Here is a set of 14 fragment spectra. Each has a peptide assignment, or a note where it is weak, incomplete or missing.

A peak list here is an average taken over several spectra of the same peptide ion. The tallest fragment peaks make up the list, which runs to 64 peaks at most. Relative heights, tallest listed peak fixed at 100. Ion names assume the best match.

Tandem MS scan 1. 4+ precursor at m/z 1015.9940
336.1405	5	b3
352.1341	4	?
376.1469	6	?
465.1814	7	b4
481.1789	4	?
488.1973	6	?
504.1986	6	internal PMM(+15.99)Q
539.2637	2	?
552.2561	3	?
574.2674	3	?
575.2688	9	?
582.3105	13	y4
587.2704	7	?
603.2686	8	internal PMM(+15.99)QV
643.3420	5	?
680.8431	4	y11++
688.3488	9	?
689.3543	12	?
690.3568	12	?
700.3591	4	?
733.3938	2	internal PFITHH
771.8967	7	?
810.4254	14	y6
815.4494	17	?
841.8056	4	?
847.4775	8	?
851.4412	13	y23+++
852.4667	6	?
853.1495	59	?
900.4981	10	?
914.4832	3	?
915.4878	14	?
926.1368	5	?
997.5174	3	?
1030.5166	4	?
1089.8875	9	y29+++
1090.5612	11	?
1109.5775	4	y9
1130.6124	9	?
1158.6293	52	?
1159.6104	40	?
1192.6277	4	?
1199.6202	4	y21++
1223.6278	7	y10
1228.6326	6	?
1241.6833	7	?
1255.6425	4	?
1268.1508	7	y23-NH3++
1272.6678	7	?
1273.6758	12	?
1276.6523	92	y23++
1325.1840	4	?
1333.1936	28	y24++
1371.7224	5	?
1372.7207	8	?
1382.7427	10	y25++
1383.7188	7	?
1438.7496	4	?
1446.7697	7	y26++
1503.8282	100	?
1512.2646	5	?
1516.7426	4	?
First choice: GFMEVETPMM(+15.99)QVIPGGASARPFITHHNALDLDMYLR (confidence 35%); alternatively GFMEVETPM(+15.99)MQVIPGGASARPFITHHNALDLDMYLR (confidence 35%); alternatively GFM(+15.99)EVETPMMQVIPGGASARPFITHHNALDLDMYLR (confidence 20%)
Positional isomers that this scan does not fully resolve.
Protein match: Lysine--tRNA ligase, heat inducible (lysU, P0A8N5)

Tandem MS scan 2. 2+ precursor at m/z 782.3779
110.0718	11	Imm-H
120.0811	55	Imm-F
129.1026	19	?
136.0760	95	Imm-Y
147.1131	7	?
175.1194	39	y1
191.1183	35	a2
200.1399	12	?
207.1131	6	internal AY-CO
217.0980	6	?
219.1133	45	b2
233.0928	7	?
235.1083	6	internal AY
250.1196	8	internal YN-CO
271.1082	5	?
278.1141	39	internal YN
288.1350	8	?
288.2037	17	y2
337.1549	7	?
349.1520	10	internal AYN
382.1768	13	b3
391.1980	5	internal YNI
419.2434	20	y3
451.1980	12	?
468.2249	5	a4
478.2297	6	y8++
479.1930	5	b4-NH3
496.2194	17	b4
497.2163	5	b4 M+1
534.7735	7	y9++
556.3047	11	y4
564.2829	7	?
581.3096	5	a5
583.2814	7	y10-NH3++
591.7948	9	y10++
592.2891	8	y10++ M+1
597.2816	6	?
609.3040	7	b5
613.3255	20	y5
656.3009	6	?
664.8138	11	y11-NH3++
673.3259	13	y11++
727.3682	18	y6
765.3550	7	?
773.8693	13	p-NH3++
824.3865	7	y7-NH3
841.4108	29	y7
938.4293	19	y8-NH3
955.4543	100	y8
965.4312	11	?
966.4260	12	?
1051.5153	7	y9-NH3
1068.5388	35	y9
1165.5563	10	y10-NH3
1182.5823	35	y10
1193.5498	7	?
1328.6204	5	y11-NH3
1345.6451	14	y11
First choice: FAYNINNNGHMLR (confidence 99%)
Matched intensity: 86%
Protein match: Maltoporin (lamB, P02943)

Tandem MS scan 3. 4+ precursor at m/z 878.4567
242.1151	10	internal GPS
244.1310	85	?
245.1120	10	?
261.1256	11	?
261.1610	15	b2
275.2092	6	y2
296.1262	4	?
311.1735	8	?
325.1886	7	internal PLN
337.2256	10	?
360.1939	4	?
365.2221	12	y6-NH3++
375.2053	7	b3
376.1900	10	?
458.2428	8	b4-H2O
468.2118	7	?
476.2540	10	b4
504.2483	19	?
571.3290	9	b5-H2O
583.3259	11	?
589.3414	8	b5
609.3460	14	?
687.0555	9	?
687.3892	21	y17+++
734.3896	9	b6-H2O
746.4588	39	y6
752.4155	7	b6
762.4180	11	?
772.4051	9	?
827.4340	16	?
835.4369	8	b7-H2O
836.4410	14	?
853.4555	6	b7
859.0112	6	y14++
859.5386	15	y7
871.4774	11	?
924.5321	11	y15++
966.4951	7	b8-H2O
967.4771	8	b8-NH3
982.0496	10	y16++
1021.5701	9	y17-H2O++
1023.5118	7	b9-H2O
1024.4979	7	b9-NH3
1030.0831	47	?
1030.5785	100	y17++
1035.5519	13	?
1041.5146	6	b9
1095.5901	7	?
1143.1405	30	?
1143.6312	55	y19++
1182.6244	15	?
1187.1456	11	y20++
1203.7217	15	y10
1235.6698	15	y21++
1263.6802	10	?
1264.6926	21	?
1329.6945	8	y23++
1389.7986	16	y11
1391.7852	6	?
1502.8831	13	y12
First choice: FLNTLYTMGPSPEPN(+0.98)MTILWSEKLPLNFKK (confidence 99%)
Matched intensity: 55%
Protein match: Formate acetyltransferase 1 (pflB, P09373)

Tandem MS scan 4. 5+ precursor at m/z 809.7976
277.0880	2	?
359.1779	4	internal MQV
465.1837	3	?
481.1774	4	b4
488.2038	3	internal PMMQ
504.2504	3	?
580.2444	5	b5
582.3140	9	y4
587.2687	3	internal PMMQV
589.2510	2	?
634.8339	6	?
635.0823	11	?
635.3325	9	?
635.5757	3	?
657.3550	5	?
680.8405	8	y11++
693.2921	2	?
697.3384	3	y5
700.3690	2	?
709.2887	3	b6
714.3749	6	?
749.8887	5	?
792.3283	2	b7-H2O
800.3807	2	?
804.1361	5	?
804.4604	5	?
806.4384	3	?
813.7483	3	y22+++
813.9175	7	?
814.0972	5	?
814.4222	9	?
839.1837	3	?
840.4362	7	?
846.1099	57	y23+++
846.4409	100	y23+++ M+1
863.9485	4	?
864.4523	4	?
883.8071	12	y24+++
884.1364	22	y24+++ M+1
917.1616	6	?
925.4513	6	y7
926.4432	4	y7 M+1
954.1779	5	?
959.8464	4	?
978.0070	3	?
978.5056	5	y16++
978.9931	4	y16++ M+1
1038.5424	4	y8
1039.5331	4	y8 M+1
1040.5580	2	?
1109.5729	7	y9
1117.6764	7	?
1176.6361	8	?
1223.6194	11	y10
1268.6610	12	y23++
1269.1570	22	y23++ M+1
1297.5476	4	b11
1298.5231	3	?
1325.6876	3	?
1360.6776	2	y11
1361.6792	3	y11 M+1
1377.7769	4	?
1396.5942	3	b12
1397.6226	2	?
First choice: GFM(+15.99)EVETPMMQVIPGGAAARPFITHHNALDLDMYLR (confidence 85%); alternatively none of these (confidence 15%)
Matched intensity: 67%
Protein match: Lysine--tRNA ligase (lysS, P0A8N3)

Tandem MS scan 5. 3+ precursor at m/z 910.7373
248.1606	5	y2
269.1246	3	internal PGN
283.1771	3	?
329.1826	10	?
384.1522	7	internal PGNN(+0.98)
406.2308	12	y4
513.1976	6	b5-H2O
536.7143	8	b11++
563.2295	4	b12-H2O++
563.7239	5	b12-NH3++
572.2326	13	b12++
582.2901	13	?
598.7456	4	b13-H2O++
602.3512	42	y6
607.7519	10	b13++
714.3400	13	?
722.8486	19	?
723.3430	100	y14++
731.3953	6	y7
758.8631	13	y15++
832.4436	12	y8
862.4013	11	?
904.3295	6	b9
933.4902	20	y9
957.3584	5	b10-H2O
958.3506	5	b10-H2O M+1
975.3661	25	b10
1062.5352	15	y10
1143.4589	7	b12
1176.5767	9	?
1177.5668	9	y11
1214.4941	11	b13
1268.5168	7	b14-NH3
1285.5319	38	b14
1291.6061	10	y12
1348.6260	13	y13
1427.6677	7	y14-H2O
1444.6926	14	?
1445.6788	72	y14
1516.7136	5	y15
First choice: GDDN(+0.98)KNSGDAPAAAPGNN(+0.98)ETTEPVGTTK (confidence 30%); alternatively GDDN(+0.98)KNSGDAPAAAPGN(+0.98)NETTEPVGTTK (confidence 25%); alternatively GDDNKN(+0.98)SGDAPAAAPGNN(+0.98)ETTEPVGTTK (confidence 25%); alternatively GDDNKN(+0.98)SGDAPAAAPGN(+0.98)NETTEPVGTTK (confidence 20%)
Positional isomers that this scan does not fully resolve.
Protein match: Intermembrane phospholipid transport system binding protein MlaD (mlaD, P64604)

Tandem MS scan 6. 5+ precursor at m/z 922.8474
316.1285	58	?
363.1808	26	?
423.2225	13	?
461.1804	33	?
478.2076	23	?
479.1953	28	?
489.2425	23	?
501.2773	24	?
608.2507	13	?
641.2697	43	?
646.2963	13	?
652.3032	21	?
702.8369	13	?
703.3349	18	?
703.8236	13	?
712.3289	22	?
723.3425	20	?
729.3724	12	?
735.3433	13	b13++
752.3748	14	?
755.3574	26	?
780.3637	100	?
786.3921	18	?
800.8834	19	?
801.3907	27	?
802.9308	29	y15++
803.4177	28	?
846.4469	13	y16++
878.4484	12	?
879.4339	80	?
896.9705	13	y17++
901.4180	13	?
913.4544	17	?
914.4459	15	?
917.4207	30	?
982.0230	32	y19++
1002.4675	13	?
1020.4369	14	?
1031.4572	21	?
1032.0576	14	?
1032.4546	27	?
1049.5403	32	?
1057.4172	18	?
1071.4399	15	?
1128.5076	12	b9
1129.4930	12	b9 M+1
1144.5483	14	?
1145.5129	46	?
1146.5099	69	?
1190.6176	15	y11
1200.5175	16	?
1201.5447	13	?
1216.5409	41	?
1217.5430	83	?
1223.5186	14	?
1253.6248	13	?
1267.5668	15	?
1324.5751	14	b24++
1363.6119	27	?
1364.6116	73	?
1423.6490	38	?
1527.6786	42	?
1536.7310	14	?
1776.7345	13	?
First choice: EVC(+57.02)EVVHQFGGQVYLDGAN(+0.98)MN(+0.98)AQVGITSPGFIGADVSHLNLHK (confidence 60%); alternatively none of these (confidence 40%)

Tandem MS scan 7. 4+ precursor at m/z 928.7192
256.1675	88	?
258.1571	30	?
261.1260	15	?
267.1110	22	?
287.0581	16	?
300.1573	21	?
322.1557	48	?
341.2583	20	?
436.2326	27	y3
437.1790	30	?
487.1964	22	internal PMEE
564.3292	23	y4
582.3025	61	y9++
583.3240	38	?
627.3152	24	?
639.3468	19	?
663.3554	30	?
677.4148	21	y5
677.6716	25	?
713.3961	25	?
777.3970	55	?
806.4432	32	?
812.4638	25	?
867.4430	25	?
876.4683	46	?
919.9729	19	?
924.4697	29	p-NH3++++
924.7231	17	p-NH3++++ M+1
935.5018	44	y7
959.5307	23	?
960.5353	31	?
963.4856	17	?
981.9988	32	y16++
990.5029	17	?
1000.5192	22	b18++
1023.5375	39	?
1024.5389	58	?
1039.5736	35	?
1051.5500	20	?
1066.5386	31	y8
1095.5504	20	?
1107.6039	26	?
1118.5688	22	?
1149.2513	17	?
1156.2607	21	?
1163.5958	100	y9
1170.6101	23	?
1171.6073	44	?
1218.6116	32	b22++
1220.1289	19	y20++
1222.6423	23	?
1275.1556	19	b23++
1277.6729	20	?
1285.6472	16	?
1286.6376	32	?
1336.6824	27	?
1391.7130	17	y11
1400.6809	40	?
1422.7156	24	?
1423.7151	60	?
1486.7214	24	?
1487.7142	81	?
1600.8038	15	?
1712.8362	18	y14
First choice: FVLSN(+0.98)GHGSM(+15.99)LIYSLLHLTGYDLPMEELKNFR (confidence 90%)
Matched intensity: 27%
Protein match: Transketolase 1 (tktA, P27302)

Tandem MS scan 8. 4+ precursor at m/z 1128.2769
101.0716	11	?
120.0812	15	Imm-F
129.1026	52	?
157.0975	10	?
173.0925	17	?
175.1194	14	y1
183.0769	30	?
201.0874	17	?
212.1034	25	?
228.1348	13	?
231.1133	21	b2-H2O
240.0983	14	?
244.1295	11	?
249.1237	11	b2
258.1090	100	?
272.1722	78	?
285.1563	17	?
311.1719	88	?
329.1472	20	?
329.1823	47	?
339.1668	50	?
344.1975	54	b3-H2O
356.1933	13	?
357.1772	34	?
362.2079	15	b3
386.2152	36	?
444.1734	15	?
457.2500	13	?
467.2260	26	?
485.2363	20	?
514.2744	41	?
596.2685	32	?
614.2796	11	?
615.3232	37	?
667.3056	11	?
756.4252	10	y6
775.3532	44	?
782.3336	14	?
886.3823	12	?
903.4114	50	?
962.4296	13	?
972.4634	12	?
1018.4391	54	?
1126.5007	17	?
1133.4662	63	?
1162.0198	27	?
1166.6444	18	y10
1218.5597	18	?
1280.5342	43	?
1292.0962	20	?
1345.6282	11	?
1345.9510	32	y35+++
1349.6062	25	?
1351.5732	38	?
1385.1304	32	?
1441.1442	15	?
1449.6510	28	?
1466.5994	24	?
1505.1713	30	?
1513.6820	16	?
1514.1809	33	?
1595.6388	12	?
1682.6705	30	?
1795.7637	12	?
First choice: FTLLPTC(+57.02)C(+57.02)LGNC(+57.02)DKGPN(+0.98)MMIDEDTHAHLTPEAIPELLER (confidence 30%); alternatively FTLLPTC(+57.02)C(+57.02)LGN(+0.98)C(+57.02)DKGPNMMIDEDTHAHLTPEAIPELLER (confidence 30%); alternatively none of these (confidence 40%)
Positional isomers that this scan does not fully resolve.

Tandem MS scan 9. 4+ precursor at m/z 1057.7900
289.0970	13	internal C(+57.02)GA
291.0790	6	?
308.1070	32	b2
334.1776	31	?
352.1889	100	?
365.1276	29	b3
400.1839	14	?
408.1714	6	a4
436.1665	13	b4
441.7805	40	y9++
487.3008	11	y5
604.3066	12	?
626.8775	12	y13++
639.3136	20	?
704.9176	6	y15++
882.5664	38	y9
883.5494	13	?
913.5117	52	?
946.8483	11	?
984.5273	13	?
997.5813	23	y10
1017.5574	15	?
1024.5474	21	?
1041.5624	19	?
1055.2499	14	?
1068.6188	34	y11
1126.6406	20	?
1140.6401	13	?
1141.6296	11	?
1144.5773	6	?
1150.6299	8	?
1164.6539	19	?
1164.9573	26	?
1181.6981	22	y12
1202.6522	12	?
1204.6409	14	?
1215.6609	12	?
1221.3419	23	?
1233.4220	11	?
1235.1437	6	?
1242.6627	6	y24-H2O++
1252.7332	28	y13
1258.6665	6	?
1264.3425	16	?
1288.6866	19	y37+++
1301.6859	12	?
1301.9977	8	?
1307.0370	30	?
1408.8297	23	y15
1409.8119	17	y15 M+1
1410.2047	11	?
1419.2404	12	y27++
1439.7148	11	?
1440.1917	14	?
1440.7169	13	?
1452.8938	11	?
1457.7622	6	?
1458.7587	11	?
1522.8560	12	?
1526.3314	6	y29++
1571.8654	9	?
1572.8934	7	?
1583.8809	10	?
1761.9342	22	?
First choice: FC(+57.02)GAEGLN(+0.98)N(+0.98)VITLSTFRN(+0.98)AEFLQAYGVAIADGPLKGLAAR (confidence 90%)
Matched intensity: 35%
Protein match: Thiol peroxidase (tpx, P0A862)

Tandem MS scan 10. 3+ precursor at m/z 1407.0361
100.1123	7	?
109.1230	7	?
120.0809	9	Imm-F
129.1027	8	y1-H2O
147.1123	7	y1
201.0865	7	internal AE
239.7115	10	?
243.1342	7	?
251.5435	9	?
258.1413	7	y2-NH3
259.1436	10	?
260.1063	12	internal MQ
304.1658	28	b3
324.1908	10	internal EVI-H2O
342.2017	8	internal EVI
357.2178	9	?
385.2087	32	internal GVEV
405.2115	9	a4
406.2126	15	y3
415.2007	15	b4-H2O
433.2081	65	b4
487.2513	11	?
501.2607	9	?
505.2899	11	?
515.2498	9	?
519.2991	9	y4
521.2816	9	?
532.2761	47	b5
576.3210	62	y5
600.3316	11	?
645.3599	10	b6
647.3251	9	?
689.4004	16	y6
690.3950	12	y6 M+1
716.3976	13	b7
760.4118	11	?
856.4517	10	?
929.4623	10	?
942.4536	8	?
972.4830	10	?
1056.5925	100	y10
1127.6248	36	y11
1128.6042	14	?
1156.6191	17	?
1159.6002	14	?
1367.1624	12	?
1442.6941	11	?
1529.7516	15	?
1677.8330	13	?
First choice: FGVEVIAETN(+0.98)VPLDPN(+0.98)VHQAIAMVESDDVAPGNVLGIMQK (confidence 75%); alternatively FGVEVIAETNVPLDPN(+0.98)VHQAIAMVESDDVAPGN(+0.98)VLGIMQK (confidence 5%); alternatively none of these (confidence 20%)
Positional isomers that this scan does not fully resolve.
Protein match: Protein GrpE (grpE, P09372)

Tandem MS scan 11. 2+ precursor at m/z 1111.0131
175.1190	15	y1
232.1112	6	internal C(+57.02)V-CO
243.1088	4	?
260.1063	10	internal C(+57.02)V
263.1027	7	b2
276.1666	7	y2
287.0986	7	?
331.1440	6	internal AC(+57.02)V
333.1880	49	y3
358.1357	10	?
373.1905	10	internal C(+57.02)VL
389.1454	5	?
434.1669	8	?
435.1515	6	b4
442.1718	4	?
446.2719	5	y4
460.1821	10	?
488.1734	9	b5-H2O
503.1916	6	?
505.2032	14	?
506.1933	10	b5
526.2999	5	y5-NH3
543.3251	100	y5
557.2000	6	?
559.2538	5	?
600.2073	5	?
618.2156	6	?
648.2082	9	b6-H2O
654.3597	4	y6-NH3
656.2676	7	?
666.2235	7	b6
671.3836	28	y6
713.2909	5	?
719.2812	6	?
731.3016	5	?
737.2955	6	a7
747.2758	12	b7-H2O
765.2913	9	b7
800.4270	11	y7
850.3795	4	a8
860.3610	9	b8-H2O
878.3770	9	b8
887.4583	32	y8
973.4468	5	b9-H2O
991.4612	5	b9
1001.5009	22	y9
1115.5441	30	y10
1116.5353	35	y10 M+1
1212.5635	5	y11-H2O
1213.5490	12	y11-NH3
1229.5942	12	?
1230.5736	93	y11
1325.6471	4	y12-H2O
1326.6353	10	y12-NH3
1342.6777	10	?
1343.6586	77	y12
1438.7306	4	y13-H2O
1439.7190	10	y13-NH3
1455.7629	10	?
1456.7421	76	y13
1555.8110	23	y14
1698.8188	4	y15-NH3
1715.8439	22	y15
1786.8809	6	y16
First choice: FDGN(+0.98)AC(+57.02)VLLN(+0.98)NNSEQPIGTR (confidence 50%); alternatively FDGN(+0.98)AC(+57.02)VLLNN(+0.98)NSEQPIGTR (confidence 45%)
Positional isomers that this scan does not fully resolve.
Protein match: Large ribosomal subunit protein uL14 (rplN, P0ADY3)

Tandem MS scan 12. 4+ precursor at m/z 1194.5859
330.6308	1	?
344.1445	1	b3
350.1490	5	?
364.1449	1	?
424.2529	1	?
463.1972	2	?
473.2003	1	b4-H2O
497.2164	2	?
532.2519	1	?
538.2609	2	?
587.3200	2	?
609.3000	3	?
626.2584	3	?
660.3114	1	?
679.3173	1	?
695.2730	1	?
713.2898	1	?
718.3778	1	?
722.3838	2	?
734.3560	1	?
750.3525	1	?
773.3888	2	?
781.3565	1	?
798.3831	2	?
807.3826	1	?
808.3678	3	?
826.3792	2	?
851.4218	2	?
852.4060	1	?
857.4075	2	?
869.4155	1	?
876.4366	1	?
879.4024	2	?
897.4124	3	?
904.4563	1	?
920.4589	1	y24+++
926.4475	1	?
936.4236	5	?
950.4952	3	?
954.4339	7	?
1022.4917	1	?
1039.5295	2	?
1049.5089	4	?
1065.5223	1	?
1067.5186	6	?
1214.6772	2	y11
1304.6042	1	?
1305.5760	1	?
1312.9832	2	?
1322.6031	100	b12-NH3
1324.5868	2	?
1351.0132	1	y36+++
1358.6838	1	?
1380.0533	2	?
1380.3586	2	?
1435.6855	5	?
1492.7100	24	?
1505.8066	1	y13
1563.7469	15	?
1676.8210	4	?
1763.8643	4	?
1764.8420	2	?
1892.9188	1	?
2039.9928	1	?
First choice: EVDFFSIGTN(+0.98)DLTQYTLAVDRGNDM(+15.99)ISHLYQPM(+15.99)SPSVLNLIK (confidence 30%); alternatively EVDFFSIGTNDLTQYTLAVDRGN(+0.98)DM(+15.99)ISHLYQPM(+15.99)SPSVLNLIK (confidence 30%); alternatively none of these (confidence 40%)
Positional isomers that this scan does not fully resolve.

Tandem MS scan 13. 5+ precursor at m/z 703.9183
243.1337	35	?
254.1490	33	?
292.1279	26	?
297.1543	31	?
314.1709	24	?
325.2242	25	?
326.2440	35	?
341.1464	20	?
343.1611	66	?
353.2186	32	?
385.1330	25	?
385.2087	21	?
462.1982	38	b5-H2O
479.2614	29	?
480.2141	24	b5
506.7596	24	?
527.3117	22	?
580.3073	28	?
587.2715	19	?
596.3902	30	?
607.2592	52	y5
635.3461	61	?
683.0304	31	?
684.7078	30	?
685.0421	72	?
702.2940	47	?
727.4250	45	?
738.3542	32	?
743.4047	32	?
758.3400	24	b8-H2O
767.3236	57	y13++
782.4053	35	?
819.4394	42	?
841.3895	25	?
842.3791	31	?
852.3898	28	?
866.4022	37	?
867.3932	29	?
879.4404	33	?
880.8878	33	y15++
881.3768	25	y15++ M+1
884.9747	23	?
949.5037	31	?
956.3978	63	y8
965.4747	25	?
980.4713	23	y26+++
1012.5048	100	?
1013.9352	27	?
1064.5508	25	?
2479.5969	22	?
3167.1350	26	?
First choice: GGTYTPAQTVTLGDETYQVMSAC(+57.02)KPHDC(+57.02)GSQR (confidence 60%); alternatively none of these (confidence 40%)

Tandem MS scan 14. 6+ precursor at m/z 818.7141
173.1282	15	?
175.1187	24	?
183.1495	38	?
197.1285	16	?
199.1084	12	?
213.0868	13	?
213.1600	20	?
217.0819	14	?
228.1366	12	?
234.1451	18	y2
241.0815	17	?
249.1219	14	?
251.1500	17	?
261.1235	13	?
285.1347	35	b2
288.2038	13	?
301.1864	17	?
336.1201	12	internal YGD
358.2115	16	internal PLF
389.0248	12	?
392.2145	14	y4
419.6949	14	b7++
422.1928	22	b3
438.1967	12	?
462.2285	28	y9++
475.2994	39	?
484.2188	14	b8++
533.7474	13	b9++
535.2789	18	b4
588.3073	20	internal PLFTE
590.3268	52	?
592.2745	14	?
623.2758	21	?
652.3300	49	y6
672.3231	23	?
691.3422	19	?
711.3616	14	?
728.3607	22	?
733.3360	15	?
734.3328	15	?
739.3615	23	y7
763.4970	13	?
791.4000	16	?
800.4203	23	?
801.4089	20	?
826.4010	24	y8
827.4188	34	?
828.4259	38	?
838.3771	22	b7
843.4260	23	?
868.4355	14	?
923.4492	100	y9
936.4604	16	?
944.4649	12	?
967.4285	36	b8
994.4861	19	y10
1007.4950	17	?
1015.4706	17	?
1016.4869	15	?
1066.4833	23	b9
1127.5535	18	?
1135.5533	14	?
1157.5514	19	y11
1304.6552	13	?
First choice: FHHISTDEVYGDLPHPDEVN(+0.98)NTEELPLFTETTAYAPSSPYSASK (confidence 45%); alternatively FHHISTDEVYGDLPHPDEVNN(+0.98)TEELPLFTETTAYAPSSPYSASK (confidence 45%)
Positional isomers that this scan does not fully resolve.
Protein match: dTDP-glucose 4,6-dehydratase 1 (rfbB, P37759)

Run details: The sample is from Escherichia coli. Tandem mass spectra were obtained by HCD.